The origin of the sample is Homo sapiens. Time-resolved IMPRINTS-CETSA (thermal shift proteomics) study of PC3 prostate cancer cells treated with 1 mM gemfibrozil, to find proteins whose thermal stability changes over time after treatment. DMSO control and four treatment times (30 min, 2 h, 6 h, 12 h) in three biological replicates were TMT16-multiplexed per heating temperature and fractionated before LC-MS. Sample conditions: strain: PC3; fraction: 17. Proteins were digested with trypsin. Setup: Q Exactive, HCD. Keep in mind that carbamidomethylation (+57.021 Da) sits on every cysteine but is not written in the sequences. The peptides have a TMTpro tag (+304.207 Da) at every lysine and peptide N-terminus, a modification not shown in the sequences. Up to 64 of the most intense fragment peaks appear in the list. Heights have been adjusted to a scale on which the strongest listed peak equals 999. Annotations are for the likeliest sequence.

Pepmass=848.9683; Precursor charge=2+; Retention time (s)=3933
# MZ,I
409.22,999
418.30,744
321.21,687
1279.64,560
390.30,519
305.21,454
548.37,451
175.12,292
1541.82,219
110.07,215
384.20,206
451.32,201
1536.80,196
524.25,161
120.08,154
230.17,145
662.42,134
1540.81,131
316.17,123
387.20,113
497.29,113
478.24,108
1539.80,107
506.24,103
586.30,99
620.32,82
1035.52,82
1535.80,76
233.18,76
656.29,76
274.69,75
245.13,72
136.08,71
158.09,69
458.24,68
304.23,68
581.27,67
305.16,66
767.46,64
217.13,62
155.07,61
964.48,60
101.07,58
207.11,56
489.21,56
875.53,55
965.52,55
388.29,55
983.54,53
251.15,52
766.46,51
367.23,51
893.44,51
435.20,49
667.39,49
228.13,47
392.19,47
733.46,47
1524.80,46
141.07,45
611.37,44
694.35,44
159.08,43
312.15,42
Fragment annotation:
175.12 → y1+
409.22 → y3+
524.25 → y4+
581.27 → y5+
694.35 → y6+
893.44 → y8+
964.48 → y9+
1035.52 → y10+
1279.64 → y12+
418.30 → b1+
662.42 → b3+
733.46 → b4+
875.53 → b6+
158.09 → y1-NH3+
305.16 → y2-NH3+
392.19 → y3-NH3+
506.24 → y4-H2O+
390.30 → a1+
217.13 → internal PF-CO
245.13 → internal PF
316.17 → internal PFA
387.20 → internal PFAA
458.24 → internal PFAAA
586.30 → internal PFAAAQ
101.07 → imm(Q)
120.08 → imm(F)
305.21 → cleaved tag
Candidates:
- LPFAAAQIGN[Deamidated]SFR (confidence 0.99)
Modified residues: deamidation on N10
Formula: C72[13C]7H122N18[15N]2O21
Precursor error: -2.9 ppm
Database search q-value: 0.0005
From protein: Glycine--tRNA ligase (GARS1, P41250)
Measured neutral mass: 1695.922 Da